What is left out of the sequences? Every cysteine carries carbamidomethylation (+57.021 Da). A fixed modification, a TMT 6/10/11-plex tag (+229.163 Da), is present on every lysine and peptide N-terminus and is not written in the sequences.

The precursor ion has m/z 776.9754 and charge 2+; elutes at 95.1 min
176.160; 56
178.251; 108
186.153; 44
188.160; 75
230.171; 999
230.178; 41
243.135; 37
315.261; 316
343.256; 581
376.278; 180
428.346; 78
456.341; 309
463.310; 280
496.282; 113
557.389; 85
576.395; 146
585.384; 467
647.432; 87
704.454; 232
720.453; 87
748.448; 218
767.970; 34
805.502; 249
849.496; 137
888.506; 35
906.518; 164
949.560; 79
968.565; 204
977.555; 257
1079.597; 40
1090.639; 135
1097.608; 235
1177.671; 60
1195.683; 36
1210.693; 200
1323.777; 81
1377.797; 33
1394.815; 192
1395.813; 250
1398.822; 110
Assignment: LIEYTGALSK
Probability correct: 0.99
Other possibilities: none
Modified residues: only the fixed ones; Chemical formula: C66[13C]8H123N13[15N]2O20; Calculated mass: 1551.9278 Da; Mass error: +5.4 ppm; Protein's organism: Desulfitobacterium hafniense
Fragment ions: 230.17 whole tag | 343.26 b_1+ | 585.38 b_3+ | 315.26 a_1+ | 456.34 b_2+ | 463.31 y_2+ | 977.56 b_7+ | 805.50 y_6+ | 1097.61 y_8+ | 704.45 y_5+ | 748.45 b_4+ | 968.57 y_7+ | 1210.69 y_9+ | 376.28 y_1+ | 906.52 b_6+ | 576.40 y_3+ | 849.50 b_5+ | 1090.64 b_8+ | 720.45 a_4+ | 647.43 y_4+ | 557.39 a_3+ | 949.56 a_7+ | 428.35 a_2+ | 1177.67 b_9+ | 1079.60 y_8-H2O+ | 243.14 internal IE | 888.51 b_6-H2O+ | 767.97 prec-H2O++

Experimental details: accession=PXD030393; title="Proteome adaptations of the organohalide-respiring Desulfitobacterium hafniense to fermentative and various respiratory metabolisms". The sample analysed here came from Desulfitobacterium hafniense DCB-2. Sample details: strain: DCB-2; material: cells; extract: OFF-Gel peptide fraction; fraction: 06. The digestion used trypsin. How were the spectra acquired? On Orbitrap Fusion Lumos, using HCD.